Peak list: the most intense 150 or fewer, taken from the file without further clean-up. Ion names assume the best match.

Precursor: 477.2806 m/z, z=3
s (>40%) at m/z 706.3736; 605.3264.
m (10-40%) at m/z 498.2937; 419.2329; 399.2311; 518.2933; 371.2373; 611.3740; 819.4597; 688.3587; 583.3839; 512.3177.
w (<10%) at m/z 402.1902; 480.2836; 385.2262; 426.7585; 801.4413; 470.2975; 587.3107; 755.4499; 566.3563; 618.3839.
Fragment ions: a5 at 470.2975; b5-H2O at 480.2836; b5 at 498.2937; y5 at 518.2933; a6 at 583.3839; y6-H2O at 587.3107; y6 at 605.3264; b6 at 611.3740; y7-H2O at 688.3587; y7 at 706.3736; y8-H2O at 801.4413; y8 at 819.4597
Sequence: LVLGDIITSVNGTK
Match confidence: good, 90%
Next best: none
Modifications: none
Molecular formula: C63H112N16O21
Monoisotopic mass: 1428.8188 Da
Error: +0.8 ppm
Bonds covered: 5 of 13
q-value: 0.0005
Source protein: Protease Do-like 1, chloroplastic (DEGP1, O22609)
Neutral mass: 1428.820 Da
Residues the ladder does not order: L1-D5, V10-K14

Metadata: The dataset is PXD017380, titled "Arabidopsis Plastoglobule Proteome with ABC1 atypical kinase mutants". Taxon: Arabidopsis thaliana. Recorded for this sample: strain: Col-0; time: 2.5 weeks growth; medium: soil, 16 hour photoperiod. The digest was prepared with trypsin. Acquisition instrument: Q Exactive.